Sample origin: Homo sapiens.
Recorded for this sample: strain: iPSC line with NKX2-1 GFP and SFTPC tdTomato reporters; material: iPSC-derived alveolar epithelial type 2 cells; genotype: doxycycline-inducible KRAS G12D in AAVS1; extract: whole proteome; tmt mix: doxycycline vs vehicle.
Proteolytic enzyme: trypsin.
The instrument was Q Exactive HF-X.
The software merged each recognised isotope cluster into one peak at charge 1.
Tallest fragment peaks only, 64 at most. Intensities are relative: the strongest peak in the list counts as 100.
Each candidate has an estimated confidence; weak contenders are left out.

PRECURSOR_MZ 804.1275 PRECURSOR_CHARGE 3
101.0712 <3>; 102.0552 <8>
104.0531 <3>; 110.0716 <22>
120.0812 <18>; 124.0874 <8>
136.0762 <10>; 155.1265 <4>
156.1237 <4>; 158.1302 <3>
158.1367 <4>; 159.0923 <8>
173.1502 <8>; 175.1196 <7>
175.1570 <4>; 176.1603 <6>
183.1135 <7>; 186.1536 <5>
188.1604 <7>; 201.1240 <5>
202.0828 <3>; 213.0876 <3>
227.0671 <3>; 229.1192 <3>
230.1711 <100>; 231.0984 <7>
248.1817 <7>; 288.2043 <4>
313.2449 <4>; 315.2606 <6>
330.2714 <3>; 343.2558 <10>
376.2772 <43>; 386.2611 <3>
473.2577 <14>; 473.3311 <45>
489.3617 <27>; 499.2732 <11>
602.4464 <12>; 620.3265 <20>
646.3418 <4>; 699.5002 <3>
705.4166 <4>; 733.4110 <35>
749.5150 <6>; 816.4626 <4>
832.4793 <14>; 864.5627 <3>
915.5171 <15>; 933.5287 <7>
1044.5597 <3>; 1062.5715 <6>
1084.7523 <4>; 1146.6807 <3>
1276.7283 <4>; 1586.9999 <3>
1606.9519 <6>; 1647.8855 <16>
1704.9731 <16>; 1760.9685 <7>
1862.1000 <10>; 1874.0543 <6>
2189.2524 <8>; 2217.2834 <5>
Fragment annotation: 376.2772 = y1+, 473.3311 = y2+, 699.5002 = y4+, 499.2732 = b3-CH4SO+, 646.3418 = b4-CH4SO+, 1647.8855 = b10-CH4SO+, 1760.9685 = b11-CH4SO+, 1874.0543 = b12-CH4SO+, 102.0552 = imm(E), 104.0531 = imm(M), 120.0812 = imm(F), 159.0923 = imm(W), 230.1711 = cleaved tag
Ranked matches:
1. (+229.16)-M(+15.99)ADFWLTEK(+229.16)DLIPK(+229.16) (prob. 60%)
2. another sequence or form (prob. 40%)